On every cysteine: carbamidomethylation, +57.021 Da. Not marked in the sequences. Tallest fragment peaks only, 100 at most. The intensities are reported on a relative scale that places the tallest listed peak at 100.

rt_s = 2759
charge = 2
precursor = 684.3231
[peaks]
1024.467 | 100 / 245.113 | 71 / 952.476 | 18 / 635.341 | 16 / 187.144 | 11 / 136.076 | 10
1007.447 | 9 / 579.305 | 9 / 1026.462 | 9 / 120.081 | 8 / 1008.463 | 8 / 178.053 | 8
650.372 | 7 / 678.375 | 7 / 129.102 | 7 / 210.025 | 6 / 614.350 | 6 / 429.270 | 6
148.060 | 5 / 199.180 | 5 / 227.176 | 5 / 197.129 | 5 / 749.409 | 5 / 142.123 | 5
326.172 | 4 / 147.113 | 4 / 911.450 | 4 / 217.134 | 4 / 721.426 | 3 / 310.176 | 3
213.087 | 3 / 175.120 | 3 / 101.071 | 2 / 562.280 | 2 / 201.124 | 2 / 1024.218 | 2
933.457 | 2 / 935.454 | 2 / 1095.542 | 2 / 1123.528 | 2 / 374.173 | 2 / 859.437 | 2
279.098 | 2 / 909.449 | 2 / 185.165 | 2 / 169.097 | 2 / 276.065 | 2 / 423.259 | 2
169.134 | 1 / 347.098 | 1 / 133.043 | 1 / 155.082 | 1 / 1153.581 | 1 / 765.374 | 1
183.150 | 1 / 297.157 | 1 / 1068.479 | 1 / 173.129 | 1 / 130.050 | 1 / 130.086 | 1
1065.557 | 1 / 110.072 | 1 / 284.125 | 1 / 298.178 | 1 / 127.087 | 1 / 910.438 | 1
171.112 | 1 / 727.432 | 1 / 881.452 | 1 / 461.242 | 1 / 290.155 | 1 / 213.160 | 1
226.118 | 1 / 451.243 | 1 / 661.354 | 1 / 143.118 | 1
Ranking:
  RFFQVACDVPE, 0.99
Precursor error: -1.7 ppm
Matched intensity: 56%
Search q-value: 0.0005
Organism: Mus musculus
Measured neutral mass: 1366.632 Da
Peptide ends: one end was not made by the enzyme
Residues whose order the peaks leave open: R1-F3
Fragment annotation:
- y1, 148.060
- y2, 245.113
- b3, 451.243
- b4, 579.305
- b5, 678.375
- b6, 749.409
- b7, 909.449
- b8, 1024.467
- b9, 1123.528
- b9^2, 562.280
- y1-H2O, 130.050
- y3-H2O, 326.172
- b5-NH3, 661.354
- b8-NH3, 1007.447
- a9, 1095.542
- VA-CO internal, 143.118
- VP-CO internal, 169.134
- VA internal, 171.112
- VP internal, 197.129
- CD internal, 276.065
- Q immonium, 101.071
- F immonium, 120.081
- C(cam) immonium, 133.043

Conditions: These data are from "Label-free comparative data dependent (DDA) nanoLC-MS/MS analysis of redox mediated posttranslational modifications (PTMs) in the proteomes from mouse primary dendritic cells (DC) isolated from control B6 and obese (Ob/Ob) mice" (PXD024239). Material from Mus musculus was analysed. Protease for the digest: trypsin. Spectra were acquired on Q Exactive HF.